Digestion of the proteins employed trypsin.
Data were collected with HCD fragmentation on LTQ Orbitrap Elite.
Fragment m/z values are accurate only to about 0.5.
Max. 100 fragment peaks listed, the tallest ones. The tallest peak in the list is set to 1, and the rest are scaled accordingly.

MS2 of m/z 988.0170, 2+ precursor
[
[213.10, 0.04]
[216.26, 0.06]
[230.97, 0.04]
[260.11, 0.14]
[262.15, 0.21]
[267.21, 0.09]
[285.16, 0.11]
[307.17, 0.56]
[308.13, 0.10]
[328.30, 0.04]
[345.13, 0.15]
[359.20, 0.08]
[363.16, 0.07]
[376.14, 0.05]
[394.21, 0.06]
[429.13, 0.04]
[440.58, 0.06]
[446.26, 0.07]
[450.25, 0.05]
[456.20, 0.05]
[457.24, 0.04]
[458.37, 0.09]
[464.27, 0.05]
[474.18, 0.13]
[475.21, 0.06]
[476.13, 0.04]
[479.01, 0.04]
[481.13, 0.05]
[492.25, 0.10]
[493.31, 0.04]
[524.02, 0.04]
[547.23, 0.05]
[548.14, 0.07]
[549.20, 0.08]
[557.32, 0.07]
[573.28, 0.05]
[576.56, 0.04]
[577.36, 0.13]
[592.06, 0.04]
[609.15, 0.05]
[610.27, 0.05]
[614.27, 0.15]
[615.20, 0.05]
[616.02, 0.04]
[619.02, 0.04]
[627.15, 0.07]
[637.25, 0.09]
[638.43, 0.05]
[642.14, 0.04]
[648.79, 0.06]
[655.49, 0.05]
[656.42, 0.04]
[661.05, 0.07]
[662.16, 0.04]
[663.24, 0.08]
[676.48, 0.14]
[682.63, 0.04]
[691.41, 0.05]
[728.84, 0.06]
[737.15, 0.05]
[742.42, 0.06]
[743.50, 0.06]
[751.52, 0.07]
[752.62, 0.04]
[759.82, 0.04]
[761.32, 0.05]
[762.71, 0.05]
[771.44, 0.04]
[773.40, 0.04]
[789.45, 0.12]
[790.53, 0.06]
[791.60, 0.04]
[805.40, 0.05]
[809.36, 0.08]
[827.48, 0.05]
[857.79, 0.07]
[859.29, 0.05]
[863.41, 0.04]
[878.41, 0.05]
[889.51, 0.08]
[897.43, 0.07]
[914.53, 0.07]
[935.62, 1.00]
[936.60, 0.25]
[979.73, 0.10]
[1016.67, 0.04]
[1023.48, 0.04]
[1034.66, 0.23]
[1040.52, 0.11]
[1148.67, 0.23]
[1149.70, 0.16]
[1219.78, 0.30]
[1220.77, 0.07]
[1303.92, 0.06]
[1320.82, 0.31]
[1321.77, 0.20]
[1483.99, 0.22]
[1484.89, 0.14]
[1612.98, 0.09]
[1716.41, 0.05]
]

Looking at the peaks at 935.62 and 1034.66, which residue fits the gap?
gap=99.04; residue=valine (V); residue mass=99.07

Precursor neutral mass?
The neutral mass is 1974.019 Da, from (m/z − 1.00728) × 2.

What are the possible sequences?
{"FNTEYTANVPSHGVVVLK": "99%"}

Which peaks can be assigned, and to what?
* 260.11 = y2+
* 262.15 = b2+
* 345.13 = b3-H2O+
* 359.20 = y3+
* 363.16 = b3+
* 458.37 = y4+
* 464.27 = a4+
* 474.18 = b4-H2O+
* 492.25 = b4+
* 493.31 = b4+ 13C
* 557.32 = y5+
* 614.27 = y6+
* 615.20 = y6+ 13C
* 637.25 = b5-H2O+
* 661.05 = y13++
* 742.42 = y14++
* 751.52 = y7+
* 752.62 = y7+ 13C
* 809.36 = b7-H2O+
* 827.48 = b7+
* 914.53 = y17++
* 935.62 = y9+
* 936.60 = y9+ 13C
* 1016.67 = y10-H2O+
* 1023.48 = b9-NH3+
* 1034.66 = y10+
* 1040.52 = b9+
* 1148.67 = y11+
* 1149.70 = y11+ 13C
* 1219.78 = y12+
* 1220.77 = y12+ 13C
* 1320.82 = y13+
* 1321.77 = y13+ 13C
* 1483.99 = y14+
* 1484.89 = y14+ 13C
* 1612.98 = y15+

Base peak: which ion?
The peak at m/z 935.62 belongs to y9+, i.e. the last 9 residues (PSHGVVVLK), charge 1+.

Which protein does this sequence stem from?
Alpha-galactosidase (Ccel_1597, B8I2F6, Ruminiclostridium cellulolyticum), residues 375 to 392.

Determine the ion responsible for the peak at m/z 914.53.
m/z 914.53 is y17++: the last 17 residues (NTEYTANVPSHGVVVLK), charge 2+.